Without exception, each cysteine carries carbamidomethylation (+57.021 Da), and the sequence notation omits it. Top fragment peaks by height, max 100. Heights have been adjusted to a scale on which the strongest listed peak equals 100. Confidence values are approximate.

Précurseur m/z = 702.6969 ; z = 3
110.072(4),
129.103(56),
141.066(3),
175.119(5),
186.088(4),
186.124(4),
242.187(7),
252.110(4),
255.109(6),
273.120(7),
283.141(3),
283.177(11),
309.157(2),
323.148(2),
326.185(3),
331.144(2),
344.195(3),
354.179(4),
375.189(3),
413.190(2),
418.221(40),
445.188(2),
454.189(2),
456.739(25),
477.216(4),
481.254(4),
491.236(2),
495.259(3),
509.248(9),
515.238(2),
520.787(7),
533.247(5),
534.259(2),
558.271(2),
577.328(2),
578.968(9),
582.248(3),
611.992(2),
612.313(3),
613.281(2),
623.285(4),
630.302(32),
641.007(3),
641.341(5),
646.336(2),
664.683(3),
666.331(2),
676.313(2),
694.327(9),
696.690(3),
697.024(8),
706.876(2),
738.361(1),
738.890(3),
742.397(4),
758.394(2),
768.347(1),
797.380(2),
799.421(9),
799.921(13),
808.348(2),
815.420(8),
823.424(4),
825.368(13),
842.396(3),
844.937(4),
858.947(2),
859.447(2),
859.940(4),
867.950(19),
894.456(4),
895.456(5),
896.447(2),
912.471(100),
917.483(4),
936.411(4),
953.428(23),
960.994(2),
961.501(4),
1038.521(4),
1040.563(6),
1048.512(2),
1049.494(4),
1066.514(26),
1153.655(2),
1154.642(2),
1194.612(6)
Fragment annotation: y1 +R 175.12, y3 +GW 418.22, y4 +N(deam) 533.25, y5 +P 630.30, y6 +K 758.39, y7 +G 815.42, y8 +P 912.47, y8^2 456.74, y9 +K 1040.56, y9^2 520.79, y10 +L 1153.66, y10^2 577.33, y12^2 +MQ 706.88, y13^2 +A 742.40, y14^2 +N 799.42, y15^2 +H 867.95, y16^2 +V 917.48, y17^2 +S 960.99, y17^3 641.01, y18^3 +A 664.68, b3 +GGA 186.09, b4 +S 273.12, b6 +VH 509.25, b7 +N 623.29, b8 +A 694.33, b9 +M 825.37, b9^2 413.19, b10 +Q 953.43, b10^2 477.22, b11 +L 1066.51, b12 +K 1194.61, b13^2 +P 646.34, b15^2 +GK 738.89, b17^2 +PN(deam) 844.94, y4-18 515.24, y5-17 613.28, y8-17 895.46, y15-17^2 859.45, b4-18 255.11, b5-18 354.18, b6-18 491.24, b8-18 676.31, b9-17 808.35, b10-17 936.41, b11-18 1048.51, b11-17 1049.49, b14-17^2 666.33, a6 481.25, a11 1038.52, p-18^3 696.69, p-17^3 697.02, int(GK) 186.12, int(LK) 242.19, int(HN) 252.11, int(KPG) 283.18, int(HNA) 323.15, int(AMQ) 331.14, int(NAMQ) 445.19, int(HNAM) 454.19, int(PGKPN(deam)) 495.26, immonium H 110.07, y17^3+i 641.34, y14^2+i 799.92, y17^2+i 961.50
Peptide candidates: {"GGASVHNAMQLKPGKPN(deam)GWR": "99%"}
PTMs: deamidation on N17 | Calculated mass: 2105.0589 Da | Precursor error: +4.7 ppm | Explained intensity: 81% | Organism: Homo sapiens

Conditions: Sampled organism(s): Homo sapiens. The data were collected using HCD fragmentation.